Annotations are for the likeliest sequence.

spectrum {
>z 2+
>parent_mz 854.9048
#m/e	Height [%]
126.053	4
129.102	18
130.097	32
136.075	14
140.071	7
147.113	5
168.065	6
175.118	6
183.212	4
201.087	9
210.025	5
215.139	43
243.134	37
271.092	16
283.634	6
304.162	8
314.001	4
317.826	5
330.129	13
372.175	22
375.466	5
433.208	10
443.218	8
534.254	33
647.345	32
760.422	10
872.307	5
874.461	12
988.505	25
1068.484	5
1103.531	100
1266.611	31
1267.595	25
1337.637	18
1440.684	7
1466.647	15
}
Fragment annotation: 175.118 (y1 +R), 304.162 (y2 +E), 433.208 (y3 +E), 534.254 (y4 +T), 647.345 (y5 +I), 760.422 (y6 +I), 874.461 (y7 +N), 988.505 (y8 +N), 1103.531 (y9 +N[+0.9840]), 1266.611 (y10 +Y), 1337.637 (y11 +A), 1466.647 (y12 +E), 243.134 (b2 +LE), 372.175 (b3 +E), 443.218 (b4 +A), 215.139 (a2), 201.087 (internal EA), 330.129 (internal EEA), 136.075 (immonium Y)
Top hit: LEEAYN[+0.9840]NNIITEER
Reliability: 0.95
Other possibilities: none
Theoretical neutral mass: 1707.7952 Da; Precursor mass error: -0.1 ppm; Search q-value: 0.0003; Protein: beta-N-acetylhexosaminidase (Fjoh_4819, A5FAE4); Residues: 366-379; Organism: Flavobacterium johnsoniae; Neutral mass: 1707.795 Da; Stretches of unproven order: L1-E2

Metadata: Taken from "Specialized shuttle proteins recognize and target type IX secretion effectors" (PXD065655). The sample was obtained from Flavobacterium johnsoniae. Cells cross-linked with DSSO, lysed in DDM, anti-GFP agarose pull-down, short SDS-PAGE stacking, in-gel trypsin digest; nanoLC C18 50 cm, Q Exactive Plus, data-dependent top-10 HCD, label-free quantification. Sample details: strain: CJ1827 (streptomycin-resistant derivative of ATCC 17061); material: cell lysate; medium: Casitone Yeast Extract (CYE); extract: anti-GFP co-immunoprecipitation after DSSO cross-linking. The peptides come from proteins digested with trypsin. MS/MS acquired on Q Exactive Plus. Fragment m/z values are singly charged equivalents where a charge could be assigned, and as recorded otherwise.